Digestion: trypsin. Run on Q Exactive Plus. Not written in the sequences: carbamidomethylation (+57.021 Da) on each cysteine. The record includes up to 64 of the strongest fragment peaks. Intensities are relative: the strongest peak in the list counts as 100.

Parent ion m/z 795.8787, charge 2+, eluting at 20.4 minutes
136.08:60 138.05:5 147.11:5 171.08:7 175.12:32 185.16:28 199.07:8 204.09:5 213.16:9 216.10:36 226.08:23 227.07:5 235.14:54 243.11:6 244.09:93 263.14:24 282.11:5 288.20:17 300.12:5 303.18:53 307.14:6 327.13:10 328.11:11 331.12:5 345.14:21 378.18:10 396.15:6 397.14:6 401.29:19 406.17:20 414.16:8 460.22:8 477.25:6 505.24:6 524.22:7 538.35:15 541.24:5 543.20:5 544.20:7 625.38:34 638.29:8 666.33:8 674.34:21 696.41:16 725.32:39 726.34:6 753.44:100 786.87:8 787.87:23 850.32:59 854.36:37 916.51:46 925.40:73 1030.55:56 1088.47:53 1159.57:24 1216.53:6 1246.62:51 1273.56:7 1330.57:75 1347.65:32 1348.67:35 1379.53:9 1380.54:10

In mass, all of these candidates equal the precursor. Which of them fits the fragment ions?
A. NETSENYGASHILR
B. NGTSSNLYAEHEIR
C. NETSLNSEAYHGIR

The peptide is NETSENYGASHILR (A). Looking at matched b and y ions, we get 14 for A, 3 for B and 8 for C.

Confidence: very strong
Ion assignments: 753.44: y7; 244.09: b2; 136.08: Y immonium; 1030.55: y9; 1246.62: y11; 916.51: y8; 216.10: a2; 625.38: y5; 1347.65: y12; 175.12: y1; 226.08: b2-18; 345.14: b3; 674.34: y12^2+; 406.17: internal-NYGA; 401.29: y3; 288.20: y2; 696.41: y6; 538.35: y4; 328.11: b3-17; 327.13: b3-18; 414.16: b4-18; 786.87: prec-18^2+; 331.12: internal-SEN; 543.20: b5-18; 227.07: b2-17